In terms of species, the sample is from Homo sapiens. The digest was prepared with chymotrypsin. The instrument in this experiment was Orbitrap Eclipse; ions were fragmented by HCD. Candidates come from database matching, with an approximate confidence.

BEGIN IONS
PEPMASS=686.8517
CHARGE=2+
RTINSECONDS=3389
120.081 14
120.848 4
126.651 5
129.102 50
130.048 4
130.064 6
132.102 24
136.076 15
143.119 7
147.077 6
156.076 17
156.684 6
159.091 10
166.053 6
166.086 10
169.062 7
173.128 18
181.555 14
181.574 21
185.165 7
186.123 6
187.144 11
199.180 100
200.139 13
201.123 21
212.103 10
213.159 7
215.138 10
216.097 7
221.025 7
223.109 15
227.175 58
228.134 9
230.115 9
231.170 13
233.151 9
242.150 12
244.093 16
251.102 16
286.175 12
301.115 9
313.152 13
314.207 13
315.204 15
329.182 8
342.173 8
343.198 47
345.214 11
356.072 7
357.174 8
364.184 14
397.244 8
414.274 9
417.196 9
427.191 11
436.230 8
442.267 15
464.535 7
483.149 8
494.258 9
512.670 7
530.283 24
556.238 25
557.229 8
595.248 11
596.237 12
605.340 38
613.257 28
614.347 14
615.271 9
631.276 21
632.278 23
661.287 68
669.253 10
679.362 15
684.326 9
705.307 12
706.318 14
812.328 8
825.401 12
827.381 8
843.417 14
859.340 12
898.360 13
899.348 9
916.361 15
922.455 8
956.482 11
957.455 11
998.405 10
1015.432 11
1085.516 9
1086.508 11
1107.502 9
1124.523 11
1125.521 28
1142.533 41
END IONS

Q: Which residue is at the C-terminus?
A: Leucine or isoleucine [L/I].

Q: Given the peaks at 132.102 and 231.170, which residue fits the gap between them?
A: Gap 99.068: valine (V), residue mass 99.068.

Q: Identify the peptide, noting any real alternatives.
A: IISTDPNTNEGVL
Confidence: almost certain, 99%
Competing matches: n/a

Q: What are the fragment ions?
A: 132.102 y1, 199.180 a2, 213.159 y2-H2O, 227.175 b2, 231.170 y2, 301.115 internal-NEG, 313.152 internal-PNT, 314.207 b3, 397.244 b4-H2O, 417.196 internal-ISTD, 427.191 internal-PNTN, 530.283 b5, 556.238 internal-PNTNE, 613.257 internal-PNTNEG, 825.401 b8-NH3, 843.417 y8, 1085.516 b10, 1124.523 b11-H2O, 1125.521 b11-NH3, 1142.533 b11

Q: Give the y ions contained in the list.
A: y1, y2 and y8.

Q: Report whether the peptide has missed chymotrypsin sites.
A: Missed sites: 0.